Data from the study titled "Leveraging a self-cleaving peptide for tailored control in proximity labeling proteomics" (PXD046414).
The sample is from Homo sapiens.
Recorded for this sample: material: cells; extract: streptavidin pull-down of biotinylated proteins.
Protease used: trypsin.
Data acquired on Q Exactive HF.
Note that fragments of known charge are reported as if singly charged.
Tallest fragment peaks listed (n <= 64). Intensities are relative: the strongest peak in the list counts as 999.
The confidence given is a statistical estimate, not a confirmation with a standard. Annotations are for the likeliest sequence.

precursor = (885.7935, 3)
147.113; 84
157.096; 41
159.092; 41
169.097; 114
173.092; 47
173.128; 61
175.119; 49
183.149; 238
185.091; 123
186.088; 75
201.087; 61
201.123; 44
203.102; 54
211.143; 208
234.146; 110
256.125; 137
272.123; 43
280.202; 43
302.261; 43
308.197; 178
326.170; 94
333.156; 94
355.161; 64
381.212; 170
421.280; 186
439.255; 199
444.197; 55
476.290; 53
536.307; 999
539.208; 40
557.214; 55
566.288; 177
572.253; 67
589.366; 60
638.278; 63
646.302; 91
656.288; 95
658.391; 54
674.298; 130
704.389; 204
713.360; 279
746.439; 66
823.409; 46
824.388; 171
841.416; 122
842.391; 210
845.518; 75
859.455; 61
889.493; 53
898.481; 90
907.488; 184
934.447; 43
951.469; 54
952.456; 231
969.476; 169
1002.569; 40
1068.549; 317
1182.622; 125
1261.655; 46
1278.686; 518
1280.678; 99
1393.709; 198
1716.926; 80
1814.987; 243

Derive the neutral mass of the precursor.
2654.359 Da; that is (m/z − 1.00728) times 3.

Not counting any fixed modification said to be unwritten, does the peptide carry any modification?
Modifications to report: none.

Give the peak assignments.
[(147.113, "y1"), (157.096, "int. GV"), (169.097, "int. PA"), (173.092, "int. TA"), (183.149, "int. PL-28"), (185.091, "b2-18"), (186.088, "int. GQ"), (201.087, "int. AE"), (203.102, "b2"), (211.143, "int. PL"), (234.146, "y2"), (256.125, "b3-18"), (272.123, "int. DGV"), (308.197, "int. PPL"), (326.170, "int. LDP"), (333.156, "int. QFG"), (381.212, "y3"), (421.280, "int. PPLL"), (439.255, "int. PLLD"), (536.307, "int. PPLLD"), (557.214, "b6-18"), (566.288, "y5"), (589.366, "int. PAPPLL"), (646.302, "a7"), (656.288, "b7-18"), (674.298, "b7"), (713.360, "y6"), (823.409, "y7-18"), (824.388, "b9-18"), (841.416, "y7"), (842.391, "b9"), (898.481, "y16-18^2"), (907.488, "y16^2"), (951.469, "y8-18"), (952.456, "y8-17"), (969.476, "y8"), (1068.549, "y9"), (1182.622, "y22-18^2"), (1261.655, "y11-17"), (1278.686, "y11"), (1393.709, "y12"), (1716.926, "y15")]

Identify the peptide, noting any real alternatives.
TTAEDGVPAPPLLDPIVQQFGQFSK
Confidence: near certain